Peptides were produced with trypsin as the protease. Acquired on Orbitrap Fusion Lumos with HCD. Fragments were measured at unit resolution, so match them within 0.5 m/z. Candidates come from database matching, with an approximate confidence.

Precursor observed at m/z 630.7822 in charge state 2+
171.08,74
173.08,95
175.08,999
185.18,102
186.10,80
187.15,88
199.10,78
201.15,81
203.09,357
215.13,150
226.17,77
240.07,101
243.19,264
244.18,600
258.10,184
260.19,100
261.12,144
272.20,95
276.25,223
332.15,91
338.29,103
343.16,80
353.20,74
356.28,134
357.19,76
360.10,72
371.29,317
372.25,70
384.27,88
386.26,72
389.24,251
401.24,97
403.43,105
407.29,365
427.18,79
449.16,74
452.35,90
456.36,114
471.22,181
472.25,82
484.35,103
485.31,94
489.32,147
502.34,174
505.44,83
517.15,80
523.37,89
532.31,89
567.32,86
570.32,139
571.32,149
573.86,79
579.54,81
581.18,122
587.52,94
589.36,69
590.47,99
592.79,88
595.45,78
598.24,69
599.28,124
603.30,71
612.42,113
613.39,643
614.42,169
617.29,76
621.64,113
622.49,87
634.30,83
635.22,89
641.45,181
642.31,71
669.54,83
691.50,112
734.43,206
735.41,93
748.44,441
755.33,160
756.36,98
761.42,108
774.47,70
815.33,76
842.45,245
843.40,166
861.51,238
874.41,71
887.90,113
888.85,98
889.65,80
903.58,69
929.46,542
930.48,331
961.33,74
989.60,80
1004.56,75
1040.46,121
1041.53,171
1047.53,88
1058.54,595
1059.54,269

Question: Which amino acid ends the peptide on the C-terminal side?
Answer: Lysine, i.e. K.

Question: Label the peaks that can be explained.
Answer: [(244.18, "y2"), (407.29, "y3"), (570.32, "y4"), (641.45, "y5"), (755.33, "y6"), (842.45, "y7"), (929.46, "y8"), (1058.54, "y9"), (595.45, "y10++"), (203.09, "b2"), (332.15, "b3"), (226.17, "y2-H2O"), (389.24, "y3-H2O"), (1040.46, "y9-H2O"), (185.18, "b2-H2O"), (401.24, "b4-H2O"), (603.30, "b6-NH3"), (175.08, "a2"), (642.31, "y5 M+1"), (756.36, "y6 M+1"), (843.40, "y7 M+1"), (930.48, "y8 M+1"), (1059.54, "y9 M+1")]

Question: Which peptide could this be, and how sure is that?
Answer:
- AMESSNAYYPK (confident, 99%)

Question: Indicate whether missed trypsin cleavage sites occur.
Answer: None were missed.

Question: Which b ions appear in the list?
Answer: b2 and b3.

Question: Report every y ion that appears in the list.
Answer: y2, y3, y4, y5, y6, y7, y8, y9 and y10.

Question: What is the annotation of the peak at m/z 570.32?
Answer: At m/z 570.32: y4, corresponding to the last 4 residues (YYPK), charge 1+.